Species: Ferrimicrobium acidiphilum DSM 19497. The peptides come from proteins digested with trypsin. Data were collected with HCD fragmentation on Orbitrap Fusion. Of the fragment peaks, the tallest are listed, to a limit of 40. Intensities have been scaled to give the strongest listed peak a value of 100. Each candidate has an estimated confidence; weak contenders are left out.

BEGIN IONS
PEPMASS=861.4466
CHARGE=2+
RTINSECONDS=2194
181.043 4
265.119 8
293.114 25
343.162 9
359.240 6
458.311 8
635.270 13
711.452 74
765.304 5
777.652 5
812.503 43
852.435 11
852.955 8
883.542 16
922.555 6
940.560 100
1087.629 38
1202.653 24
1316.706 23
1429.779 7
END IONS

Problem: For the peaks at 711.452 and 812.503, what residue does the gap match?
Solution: With a residue mass of 101.048, threonine (T) matches the gap of 101.051.

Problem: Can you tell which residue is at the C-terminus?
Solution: It is arginine (R).

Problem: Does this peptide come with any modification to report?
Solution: No, nothing to report.

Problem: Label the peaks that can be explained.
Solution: 359.240 y3, 458.311 y4, 711.452 y7, 812.503 y8, 883.542 y9, 940.560 y10, 1087.629 y11, 1202.653 y12, 1316.706 y13, 1429.779 y14, 293.114 b2, 635.270 b5, 922.555 y10-H2O, 765.304 b6-NH3, 265.119 a2, 852.435 prec-H2O++, 343.162 LND internal

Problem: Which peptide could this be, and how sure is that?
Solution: YELNDFGATPGVVALR [high]

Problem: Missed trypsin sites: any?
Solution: There are none.

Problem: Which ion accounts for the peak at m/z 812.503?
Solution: What appears at m/z 812.503 is y8, namely the last 8 residues (TPGVVALR), charge 1+.

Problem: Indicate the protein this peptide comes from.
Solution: Malonate decarboxylase acyl carrier protein (mdcC, A0A0D8FTR2), residues 75 to 90.